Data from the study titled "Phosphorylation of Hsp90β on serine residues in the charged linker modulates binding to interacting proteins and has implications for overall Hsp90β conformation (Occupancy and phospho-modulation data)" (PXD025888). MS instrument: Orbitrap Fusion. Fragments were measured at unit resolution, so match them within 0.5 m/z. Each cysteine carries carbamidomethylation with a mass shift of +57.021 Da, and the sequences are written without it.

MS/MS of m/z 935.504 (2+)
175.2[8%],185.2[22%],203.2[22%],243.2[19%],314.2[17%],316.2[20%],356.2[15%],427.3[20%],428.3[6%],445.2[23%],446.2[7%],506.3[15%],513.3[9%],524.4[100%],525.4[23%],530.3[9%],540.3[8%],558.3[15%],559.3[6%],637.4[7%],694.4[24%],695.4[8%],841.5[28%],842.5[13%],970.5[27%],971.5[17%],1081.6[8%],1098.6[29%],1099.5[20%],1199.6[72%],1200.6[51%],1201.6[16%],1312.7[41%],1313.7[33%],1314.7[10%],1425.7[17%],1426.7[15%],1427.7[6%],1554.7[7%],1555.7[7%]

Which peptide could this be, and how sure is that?
1) MALELLTQEFGIPIER(+10) (0.99)

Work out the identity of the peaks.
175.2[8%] [a2],185.2[22%] [y1],203.2[22%] [b2],243.2[19%] [?],314.2[17%] [y2],316.2[20%] [b3],356.2[15%] [?],427.3[20%] [y3],428.3[6%] [y3+i],445.2[23%] [b4],446.2[7%] [b4+i],506.3[15%] [y4-H2O],513.3[9%] [?],524.4[100%] [y4],525.4[23%] [y4+i],530.3[9%] [a5],540.3[8%] [b5-H2O],558.3[15%] [b5],559.3[6%] [b5+i],637.4[7%] [y5],694.4[24%] [y6],695.4[8%] [y6+i],841.5[28%] [y7],842.5[13%] [y7+i],970.5[27%] [y8],971.5[17%] [y8+i],1081.6[8%] [y9-NH3],1098.6[29%] [y9],1099.5[20%] [y9+i],1199.6[72%] [y10],1200.6[51%] [y10+i],1201.6[16%] [?],1312.7[41%] [y11],1313.7[33%] [y11+i],1314.7[10%] [?],1425.7[17%] [y12 or b13-H2O],1426.7[15%] [?],1427.7[6%] [?],1554.7[7%] [y13],1555.7[7%] [y13+i]